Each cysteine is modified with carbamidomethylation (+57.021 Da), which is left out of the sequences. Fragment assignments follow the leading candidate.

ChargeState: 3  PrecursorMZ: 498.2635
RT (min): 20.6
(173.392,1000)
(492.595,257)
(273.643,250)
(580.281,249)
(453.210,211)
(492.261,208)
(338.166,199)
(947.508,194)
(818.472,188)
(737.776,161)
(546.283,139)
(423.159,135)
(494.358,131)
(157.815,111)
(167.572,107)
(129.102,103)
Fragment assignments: {"818.47": "y8", "947.51": "y9 +E", "546.28": "b5", "273.64": "b5++", "338.17": "b6++ +E", "453.21": "b8++ +TE", "129.10": "y1-H2O", "492.26": "precursor-H2O+++", "492.60": "precursor-NH3+++"}
Sequences that fit:
1. HGTIHETEIASVAK	weak, 60%
Measured neutral mass: 1491.769 Da

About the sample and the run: The sample was taken from Ferrimicrobium acidiphilum DSM 19497. The sample: run type: fraction series; strain: DSM 19497; material: cells; fraction: basic reverse phase fraction 05. Proteolysis was carried out with trypsin. Instrument: Orbitrap Fusion (fragmentation by HCD).